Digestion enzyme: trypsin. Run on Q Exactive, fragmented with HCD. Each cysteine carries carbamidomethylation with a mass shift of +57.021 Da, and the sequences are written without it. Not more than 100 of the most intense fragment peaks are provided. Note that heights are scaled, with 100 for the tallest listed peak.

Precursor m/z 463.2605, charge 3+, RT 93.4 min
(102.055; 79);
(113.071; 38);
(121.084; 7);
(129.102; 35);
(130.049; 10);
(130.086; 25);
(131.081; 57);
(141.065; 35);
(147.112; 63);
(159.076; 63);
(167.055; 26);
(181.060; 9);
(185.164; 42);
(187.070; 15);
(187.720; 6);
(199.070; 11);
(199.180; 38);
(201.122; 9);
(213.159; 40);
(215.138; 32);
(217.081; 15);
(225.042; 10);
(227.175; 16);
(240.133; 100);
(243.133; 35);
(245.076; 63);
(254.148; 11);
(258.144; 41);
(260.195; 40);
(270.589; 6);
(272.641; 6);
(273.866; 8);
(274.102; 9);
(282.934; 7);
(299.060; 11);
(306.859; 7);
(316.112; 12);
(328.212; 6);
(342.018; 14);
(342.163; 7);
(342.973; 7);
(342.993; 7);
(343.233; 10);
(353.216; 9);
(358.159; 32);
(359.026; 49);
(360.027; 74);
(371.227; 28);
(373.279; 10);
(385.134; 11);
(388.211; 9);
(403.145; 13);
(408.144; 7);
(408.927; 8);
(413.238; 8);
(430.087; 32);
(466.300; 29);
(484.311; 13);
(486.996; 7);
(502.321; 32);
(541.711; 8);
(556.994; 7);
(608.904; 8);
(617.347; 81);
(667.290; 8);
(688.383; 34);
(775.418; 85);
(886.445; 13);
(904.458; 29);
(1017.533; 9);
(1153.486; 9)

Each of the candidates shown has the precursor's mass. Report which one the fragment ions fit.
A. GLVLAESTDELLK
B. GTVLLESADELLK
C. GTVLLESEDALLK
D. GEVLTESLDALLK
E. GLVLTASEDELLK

Choice B (GTVLLESADELLK). Match counts for b and y ions: 6 for A, 15 for B, 12 for C, 4 for D and 8 for E.

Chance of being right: 99%
Peaks accounted for: 147.11: y1, 260.20: y2, 373.28: y3, 502.32: y4, 617.35: y5, 688.38: y6, 775.42: y7, 388.21: y7 2+, 904.46: y8, 1017.53: y9, 159.08: b2, 258.14: b3, 371.23: b4, 484.31: b5, 886.45: b9, 129.10: y1-H2O, 130.09: y1-NH3, 141.07: b2-H2O, 240.13: b3-H2O, 353.22: b4-H2O, 466.30: b5-H2O, 131.08: a2, 343.23: a4, 185.16: int. VL-CO, 187.07: int. AD, 199.07: int. ES-H2O, 199.18: int. LL-CO, 201.12: int. TV, 213.16: int. VL, 215.14: int. LE-CO, 217.08: int. ES, 227.18: int. LL, 243.13: int. LE, 245.08: int. DE, 274.10: int. SAD, 316.11: int. ADE, 358.16: int. DEL, 403.15: int. ESAD, 102.06: immonium E